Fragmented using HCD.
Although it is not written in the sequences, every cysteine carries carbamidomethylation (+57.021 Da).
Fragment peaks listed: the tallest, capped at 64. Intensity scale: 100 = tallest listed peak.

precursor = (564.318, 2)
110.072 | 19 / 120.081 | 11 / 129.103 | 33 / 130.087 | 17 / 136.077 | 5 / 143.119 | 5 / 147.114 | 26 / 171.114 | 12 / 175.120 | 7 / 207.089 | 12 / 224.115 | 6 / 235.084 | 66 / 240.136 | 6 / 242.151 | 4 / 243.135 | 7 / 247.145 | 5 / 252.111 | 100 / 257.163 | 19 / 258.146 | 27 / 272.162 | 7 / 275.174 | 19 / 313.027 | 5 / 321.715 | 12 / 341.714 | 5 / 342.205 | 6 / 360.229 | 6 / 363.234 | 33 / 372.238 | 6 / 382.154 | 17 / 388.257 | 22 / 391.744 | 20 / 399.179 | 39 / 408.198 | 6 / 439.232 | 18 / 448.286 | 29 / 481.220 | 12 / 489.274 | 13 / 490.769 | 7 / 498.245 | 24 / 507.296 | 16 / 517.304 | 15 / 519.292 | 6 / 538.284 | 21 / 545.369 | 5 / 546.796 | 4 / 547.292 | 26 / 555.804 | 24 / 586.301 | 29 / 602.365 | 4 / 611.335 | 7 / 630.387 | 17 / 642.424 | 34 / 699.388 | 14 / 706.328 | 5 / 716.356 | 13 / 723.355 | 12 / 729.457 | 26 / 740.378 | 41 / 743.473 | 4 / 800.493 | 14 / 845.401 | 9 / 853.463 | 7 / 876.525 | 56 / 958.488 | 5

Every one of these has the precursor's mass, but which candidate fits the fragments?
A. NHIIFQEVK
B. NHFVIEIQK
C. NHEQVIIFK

The answer is B. Number of matched b and y ions: 4 for A, 14 for B and 4 for C.

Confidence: very high, 99%
Peak annotations: immonium H at 110.072 | immonium F at 120.081 | y1-H2O at 129.103 | y1-NH3 at 130.087 | y1 at 147.114 | a2 at 224.115 | b2-NH3 at 235.084 | internal IQ at 242.151 | internal IE at 243.135 | internal FV at 247.145 | b2 at 252.111 | y2-H2O at 257.163 | y2-NH3 at 258.146 | y2 at 275.174 | internal VIE at 342.205 | internal FVI at 360.229 | b3-NH3 at 382.154 | y3 at 388.257 | b3 at 399.179 | b4-NH3 at 481.220 | internal FVIE at 489.274 | b4 at 498.245 | y8++ at 507.296 | y4 at 517.304 | precursor-NH3++ at 555.804 | b5 at 611.335 | y5 at 630.387 | b6-NH3 at 723.355 | y6 at 729.457 | b6 at 740.378 | b7 at 853.463 | y7 at 876.525